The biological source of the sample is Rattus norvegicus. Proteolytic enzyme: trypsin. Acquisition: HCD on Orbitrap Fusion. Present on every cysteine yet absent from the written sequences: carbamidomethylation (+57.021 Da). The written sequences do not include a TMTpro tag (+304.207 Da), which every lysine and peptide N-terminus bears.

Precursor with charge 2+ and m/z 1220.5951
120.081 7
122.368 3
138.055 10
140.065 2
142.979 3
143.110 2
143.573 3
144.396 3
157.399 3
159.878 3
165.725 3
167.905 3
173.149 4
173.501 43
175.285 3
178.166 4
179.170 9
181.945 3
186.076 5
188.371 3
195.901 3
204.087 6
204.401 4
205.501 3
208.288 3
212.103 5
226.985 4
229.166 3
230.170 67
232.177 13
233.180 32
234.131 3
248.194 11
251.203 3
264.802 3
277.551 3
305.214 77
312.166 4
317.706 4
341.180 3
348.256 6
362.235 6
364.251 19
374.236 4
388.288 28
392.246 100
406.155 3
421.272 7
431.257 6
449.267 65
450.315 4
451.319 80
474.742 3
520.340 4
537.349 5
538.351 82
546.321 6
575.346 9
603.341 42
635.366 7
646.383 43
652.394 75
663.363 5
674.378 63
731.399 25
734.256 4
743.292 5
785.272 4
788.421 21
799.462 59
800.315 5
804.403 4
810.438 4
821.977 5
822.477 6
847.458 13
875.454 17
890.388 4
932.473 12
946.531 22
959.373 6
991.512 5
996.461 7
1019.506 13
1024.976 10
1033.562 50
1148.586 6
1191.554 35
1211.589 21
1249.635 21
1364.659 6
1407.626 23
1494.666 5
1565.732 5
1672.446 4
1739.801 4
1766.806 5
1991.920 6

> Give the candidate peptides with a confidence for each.
SGPGAGGSGSGDTDSFFNSK, 0.99

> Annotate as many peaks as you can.
392.25 [b1] | 538.35 [y2] | 451.32 [y1] | 305.21 [cleaved tag] | 652.39 [y3] | 449.27 [b2] | 674.38 [b5] | 799.46 [y4] | 1033.56 [y6] | 646.38 [a5] | 603.34 [b4] | 1191.55 [b12] | 731.40 [b6] | 1407.63 [b14] | 946.53 [y5] | 788.42 [b7] | 1249.64 [y8] | 1211.59 [precursor-H2O(2+)] | 364.25 [a1] | 875.45 [b8] | 1019.51 [b10] | 847.46 [a8] | 932.47 [b9] | 1024.98 [y19(2+)] | 575.35 [a4] | 421.27 [a2] | 996.46 [y18(2+)] | 635.37 [y3-NH3] | 120.08 [immonium F] | 1148.59 [y7] | 1991.92 [y18] | 546.32 [b3] | 1364.66 [y9] | 431.26 [b2-H2O] | 1565.73 [y12] | 1766.81 [y15] | 991.51 [a10] | 1494.67 [b15] | 212.10 [internal GPG] | 520.34 [y2-H2O]